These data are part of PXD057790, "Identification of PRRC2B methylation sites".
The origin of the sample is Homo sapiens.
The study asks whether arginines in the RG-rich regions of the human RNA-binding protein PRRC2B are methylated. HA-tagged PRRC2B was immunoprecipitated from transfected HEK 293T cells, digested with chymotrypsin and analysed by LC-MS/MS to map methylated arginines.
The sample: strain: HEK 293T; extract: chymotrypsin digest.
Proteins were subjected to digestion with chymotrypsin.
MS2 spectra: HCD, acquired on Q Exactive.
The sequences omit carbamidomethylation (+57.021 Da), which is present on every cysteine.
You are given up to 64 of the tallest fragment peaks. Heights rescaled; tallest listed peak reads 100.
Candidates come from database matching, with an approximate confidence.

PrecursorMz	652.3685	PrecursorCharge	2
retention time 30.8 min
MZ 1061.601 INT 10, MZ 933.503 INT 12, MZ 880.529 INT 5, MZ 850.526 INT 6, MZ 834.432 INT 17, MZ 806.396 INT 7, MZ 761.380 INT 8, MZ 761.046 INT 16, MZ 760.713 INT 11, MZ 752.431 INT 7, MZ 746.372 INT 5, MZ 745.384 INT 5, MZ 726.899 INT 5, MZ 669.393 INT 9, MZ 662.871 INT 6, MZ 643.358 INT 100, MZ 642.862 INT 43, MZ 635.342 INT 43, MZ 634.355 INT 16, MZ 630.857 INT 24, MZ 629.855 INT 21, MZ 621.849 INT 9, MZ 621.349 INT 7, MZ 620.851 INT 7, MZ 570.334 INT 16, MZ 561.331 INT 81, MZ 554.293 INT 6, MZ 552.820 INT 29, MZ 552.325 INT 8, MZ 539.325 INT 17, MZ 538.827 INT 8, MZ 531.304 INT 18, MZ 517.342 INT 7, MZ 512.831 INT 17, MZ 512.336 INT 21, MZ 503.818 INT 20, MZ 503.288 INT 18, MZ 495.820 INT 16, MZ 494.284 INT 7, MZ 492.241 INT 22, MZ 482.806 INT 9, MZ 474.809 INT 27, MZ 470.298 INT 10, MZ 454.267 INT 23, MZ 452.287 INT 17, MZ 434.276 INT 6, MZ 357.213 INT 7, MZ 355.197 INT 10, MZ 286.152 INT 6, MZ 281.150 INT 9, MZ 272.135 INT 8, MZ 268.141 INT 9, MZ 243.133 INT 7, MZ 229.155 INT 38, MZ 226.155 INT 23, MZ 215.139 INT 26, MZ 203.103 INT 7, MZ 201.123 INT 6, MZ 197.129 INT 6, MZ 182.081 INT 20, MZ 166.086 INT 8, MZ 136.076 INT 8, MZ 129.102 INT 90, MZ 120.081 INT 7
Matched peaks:
- 182.081: y1+
- 281.150: y2+
- 635.342: y5+
- 834.432: y7+
- 933.503: y8+
- 1061.601: y9+
- 531.304: y9++
- 243.133: b2+
- 470.298: b4+
- 669.393: b6+
- 745.384: y6-H2O+
- 746.372: y6-NH3+
- 452.287: b4-H2O+
- 503.288: b9-H2O++
- 552.820: b10-H2O++
- 215.139: a2+
- 643.358: precursor-H2O++
- 355.197: internal PKE
- 357.213: internal KEV
- 454.267: internal PKEV
- 136.076: immonium Y
Proposed peptide: EIKVAQPKEVY - 0.99
Modifications: none; Formula: C60H98N14O18; Calculated monoisotopic mass: 1302.7184 Da; Intensity explained: 37%; Bond coverage: 6 of 10; Precursor neutral mass: 1302.722 Da; Cleavage: one end was not made by the enzyme; Order not shown by the fragments: E1-I2, A5-Q6, P7-E9